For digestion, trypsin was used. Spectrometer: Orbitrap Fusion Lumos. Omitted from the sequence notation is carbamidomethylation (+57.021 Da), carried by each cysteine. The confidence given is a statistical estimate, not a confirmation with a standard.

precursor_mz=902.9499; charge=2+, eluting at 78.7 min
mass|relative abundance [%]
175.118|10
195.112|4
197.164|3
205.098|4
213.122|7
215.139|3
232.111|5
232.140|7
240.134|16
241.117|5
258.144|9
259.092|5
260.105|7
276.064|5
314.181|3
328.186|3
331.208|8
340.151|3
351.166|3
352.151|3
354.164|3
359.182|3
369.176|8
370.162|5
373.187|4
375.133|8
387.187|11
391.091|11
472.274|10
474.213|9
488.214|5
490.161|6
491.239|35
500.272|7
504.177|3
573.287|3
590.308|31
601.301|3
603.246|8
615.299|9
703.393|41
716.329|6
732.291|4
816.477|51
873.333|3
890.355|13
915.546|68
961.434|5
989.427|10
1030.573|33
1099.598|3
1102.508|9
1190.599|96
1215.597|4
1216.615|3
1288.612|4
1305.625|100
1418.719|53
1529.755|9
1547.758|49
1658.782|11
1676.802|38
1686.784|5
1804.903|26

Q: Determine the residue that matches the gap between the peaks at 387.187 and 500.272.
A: Gap of 113.085 observed, consistent with residue mass 113.084 for leucine or isoleucine (L/I).

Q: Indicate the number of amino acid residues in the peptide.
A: 15 residues in total.

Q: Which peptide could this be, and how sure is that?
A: KEELDCDVLLVCVGR 0.99

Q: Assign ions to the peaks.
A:
175.118 y1 +R
232.140 y2 +G
331.208 y3 +V
491.239 y4 +C
590.308 y5 +V
703.393 y6 +L
816.477 y7 +L
915.546 y8 +V
1030.573 y9 +D
1190.599 y10 +C
1305.625 y11 +D
1418.719 y12 +L
1547.758 y13 +E
1676.802 y14 +E
258.144 b2 +KE
387.187 b3 +E
500.272 b4 +L
615.299 b5 +D
890.355 b7 +CD
989.427 b8 +V
1102.508 b9 +L
1215.597 b10 +L
314.181 y3-NH3
474.213 y4-NH3
573.287 y5-NH3
1288.612 y11-NH3
1529.755 y13-H2O
1658.782 y14-H2O
240.134 b2-H2O
241.117 b2-NH3
369.176 b3-H2O
370.162 b3-NH3
873.333 b7-NH3
472.274 a4
961.434 a8
1804.903 p
232.111 internal VC-CO
259.092 internal EE
260.105 internal VC
276.064 internal DC
328.186 internal DVL
375.133 internal CDV
391.091 internal DCD
488.214 internal CDVL
490.161 internal DCDV
504.177 internal LDCD

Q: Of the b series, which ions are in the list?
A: b2, b3, b4, b5, b7, b8, b9 and b10.

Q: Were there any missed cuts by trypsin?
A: It contains 1, located after K1.

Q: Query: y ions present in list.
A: y1, y2, y3, y4, y5, y6, y7, y8, y9, y10, y11, y12, y13 and y14.